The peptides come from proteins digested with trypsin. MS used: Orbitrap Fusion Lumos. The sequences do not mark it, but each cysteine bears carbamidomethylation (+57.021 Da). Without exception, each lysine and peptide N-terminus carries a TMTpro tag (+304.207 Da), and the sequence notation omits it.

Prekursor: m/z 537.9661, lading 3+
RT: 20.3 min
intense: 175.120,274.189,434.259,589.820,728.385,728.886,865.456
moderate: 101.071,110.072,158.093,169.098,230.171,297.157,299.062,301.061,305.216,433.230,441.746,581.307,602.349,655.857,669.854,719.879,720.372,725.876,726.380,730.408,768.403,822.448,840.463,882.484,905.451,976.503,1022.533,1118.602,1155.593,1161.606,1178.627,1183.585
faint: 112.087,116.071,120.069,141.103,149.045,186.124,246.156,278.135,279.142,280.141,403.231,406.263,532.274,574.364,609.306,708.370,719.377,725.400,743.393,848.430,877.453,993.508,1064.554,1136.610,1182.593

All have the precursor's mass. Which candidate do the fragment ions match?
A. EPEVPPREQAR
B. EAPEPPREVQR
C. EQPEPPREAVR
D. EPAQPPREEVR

The answer is EPAQPPREEVR, option D. Matched b and y ion counts: 6 for A, 6 for B, 7 for C and 12 for D.

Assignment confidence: 0.99
Fragment matches:
- Q immonium, 101.071
- R-NH3 immonium, 112.087
- internal PA-CO, 141.103
- y1-NH3, 158.093
- internal PA, 169.098
- y1, 175.120
- y2, 274.189
- internal PAQ, 297.157
- intact tag, 305.216
- y3, 403.231
- a1, 406.263
- y7-NH3²⁺, 433.230
- b1, 434.259
- y7²⁺, 441.746
- y4, 532.274
- y10-NH3²⁺, 581.307
- y10²⁺, 589.820
- b3, 602.349
- b9²⁺, 669.854
- internal PPREEV, 708.370
- b4, 730.408
- y6-NH3, 768.403
- y7-NH3, 865.456
- y7, 882.484
- y8-NH3, 993.508
- y9-NH3, 1064.554
- y10-NH3, 1161.606
- y10, 1178.627